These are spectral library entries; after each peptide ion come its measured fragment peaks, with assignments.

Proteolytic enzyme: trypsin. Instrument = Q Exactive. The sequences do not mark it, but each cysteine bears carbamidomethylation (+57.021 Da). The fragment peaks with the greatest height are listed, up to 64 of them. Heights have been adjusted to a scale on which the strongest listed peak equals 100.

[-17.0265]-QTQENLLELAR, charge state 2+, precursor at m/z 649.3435
101.070	60	Q immonium
102.055	5	E immonium
104.053	7	?
110.072	11	?
116.071	6	?
120.081	48	?
129.066	7	?
129.103	38	?
130.051	5	?
130.086	7	?
136.076	27	?
140.070	14	?
147.112	7	?
167.082	9	?
173.129	7	?
175.119	75	y1
186.088	6	?
187.144	15	?
195.077	34	b2-18
199.181	6	internal-LL-28
201.124	4	?
212.103	8	internal-TQ-18
213.087	18	b2
215.139	15	internal-LE-28
226.083	5	internal-EN-18
227.175	5	internal-LL
230.112	5	internal-TQ
233.165	5	?
240.098	7	internal-QE-18
241.082	30	?
243.134	14	internal-LE
244.094	6	internal-EN
246.157	38	y2
258.109	18	internal-QE
270.145	5	?
297.121	30	?
315.177	18	?
323.136	64	b3-18
337.113	6	?
341.146	34	b3
355.125	10	?
356.218	13	internal-LLE
359.241	57	y3
369.178	9	?
372.152	5	internal-QEN
443.859	15	?
452.181	6	b4-18
453.242	7	?
457.252	23	?
470.189	18	b4
470.267	14	?
488.283	80	y4
601.367	100	y5
697.316	37	b6
714.450	36	y6
811.469	7	y7-17
828.499	45	y7
829.492	23	?
852.524	4	?
940.510	10	y8-17
952.467	6	?
957.530	39	y8
985.352	5	?
1246.705	6	?
Assignment confidence: confident, 99%